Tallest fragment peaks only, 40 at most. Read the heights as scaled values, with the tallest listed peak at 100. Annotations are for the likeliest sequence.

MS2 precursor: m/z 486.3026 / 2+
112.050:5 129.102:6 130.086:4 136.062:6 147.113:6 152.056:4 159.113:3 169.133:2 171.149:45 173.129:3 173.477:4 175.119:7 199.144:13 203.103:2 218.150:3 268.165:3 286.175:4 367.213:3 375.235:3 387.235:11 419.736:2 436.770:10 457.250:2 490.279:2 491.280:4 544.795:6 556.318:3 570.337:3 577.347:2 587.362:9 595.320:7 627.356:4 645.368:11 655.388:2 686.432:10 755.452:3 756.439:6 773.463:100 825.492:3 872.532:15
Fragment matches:
m/z 773.463: y7
m/z 171.149: a2
m/z 872.532: y8
m/z 199.144: b2
m/z 387.235: y7^2+
m/z 436.770: y8^2+
m/z 686.432: y6
m/z 587.362: y5
m/z 147.113: y1
m/z 129.102: y1-H2O
m/z 756.439: y7-NH3
m/z 286.175: b3
m/z 130.086: y1-NH3
m/z 218.150: y2
m/z 825.492: b8
m/z 268.165: b3-H2O
m/z 755.452: y7-H2O
m/z 570.337: y5-NH3
m/z 457.250: int SVNR
m/z 655.388: b6
Peptide call: VVSVNRVAK
Posterior probability: 99%
Modifications: none
Molecular formula: C42H78N14O12
Monoisotopic mass: 970.5924 Da
Precursor error: -1.8 ppm
Matched intensity: 76%
Protein match: Small ribosomal subunit protein uS5 (rpsE, T0D831)
Protein positions: 14-22
Species: Alicyclobacillus acidoterrestris

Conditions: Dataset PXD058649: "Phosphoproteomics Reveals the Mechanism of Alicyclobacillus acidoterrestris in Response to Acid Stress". The sample was taken from Alicyclobacillus acidoterrestris. Recorded for this sample: material: cells; medium: AAM medium. The protease used was trypsin. Instrument = Q Exactive HF; fragmentation = HCD.